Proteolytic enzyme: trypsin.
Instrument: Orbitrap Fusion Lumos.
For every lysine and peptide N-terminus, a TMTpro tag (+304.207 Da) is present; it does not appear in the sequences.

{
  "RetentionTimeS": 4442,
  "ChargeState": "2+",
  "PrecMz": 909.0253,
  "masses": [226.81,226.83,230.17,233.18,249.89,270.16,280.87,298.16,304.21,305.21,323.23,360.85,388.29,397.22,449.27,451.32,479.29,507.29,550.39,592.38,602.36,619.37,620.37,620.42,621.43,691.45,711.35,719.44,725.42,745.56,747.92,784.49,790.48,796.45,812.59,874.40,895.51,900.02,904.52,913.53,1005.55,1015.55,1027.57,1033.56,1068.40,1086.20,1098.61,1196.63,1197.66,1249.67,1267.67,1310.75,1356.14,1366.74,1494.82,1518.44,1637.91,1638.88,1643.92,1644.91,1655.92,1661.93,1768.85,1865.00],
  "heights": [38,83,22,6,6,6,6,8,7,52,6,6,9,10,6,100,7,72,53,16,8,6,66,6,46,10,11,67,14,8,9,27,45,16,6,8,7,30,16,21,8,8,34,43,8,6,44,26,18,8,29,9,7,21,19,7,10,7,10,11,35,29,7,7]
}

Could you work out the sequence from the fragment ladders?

The precursor sits at m/z 909.0253 with charge 2+, so the neutral mass is 1816.036 Da.

y ions, from the C-terminus, starting at water plus a proton (19.018):
y1 451.32: +432.30 = K(+304.21)
y2 550.39: +99.07 = V
y3 621.43: +71.04 = A
y4 784.49: +163.06 = Y
y5 913.53: +129.04 = E
y6 1027.57: +114.04 = N
y7 1098.61: +71.04 = A
y9 1310.75: +212.14 = a gap that could be L/I + V
What is left from the last y ion to MH+: 506.29 = a gap that could be A + M, or C + V, or T + T, after taking off the terminal +304.21

Start at 1.007 (a proton) and follow the b series from the N-terminus:
b? 507.29: +506.28 = a gap that could be A + M, or C + V, or D + S, or T + T, after taking off the terminal +304.21
b? 620.37: +113.08 = L/I
b? 719.44: +99.07 = V
b? 790.48: +71.04 = A
b? 904.52: +114.04 = N
b? 1033.56: +129.04 = E
b? 1196.63: +163.07 = Y
b? 1267.67: +71.04 = A
b? 1366.74: +99.07 = V
Gap between the last b ion and the whole peptide (MH+, less water): 432.29 = K(+304.21)

These singly charged ions give only part of the sequence: [506.28 Da]LVANEYAVK. I and L are not distinguished.

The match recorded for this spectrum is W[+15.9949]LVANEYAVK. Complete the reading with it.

- [+304.2071]-W[+15.9949]: calculated 506.281, observed 506.28
Peptide mass: 1816.038 Da (calculated).

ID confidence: 90%
Annotated peaks: y1 = 451.32, b1 = 507.29, b3 = 719.44, b2 = 620.37, y2 = 550.39, cleaved tag = 305.21, y3 = 621.43, b4 = 790.48, y7 = 1098.61, b6 = 1033.56, y6 = 1027.57, precursor-18^2+ = 900.02, b8 = 1267.67, y4 = 784.49, b7 = 1196.63, b9 = 1366.74, y5 = 913.53, a2 = 592.38, b5 = 904.52, a3 = 691.45, y9 = 1310.75, b2-18 = 602.36, b6-18 = 1015.55, a1 = 479.29, y5-18 = 895.51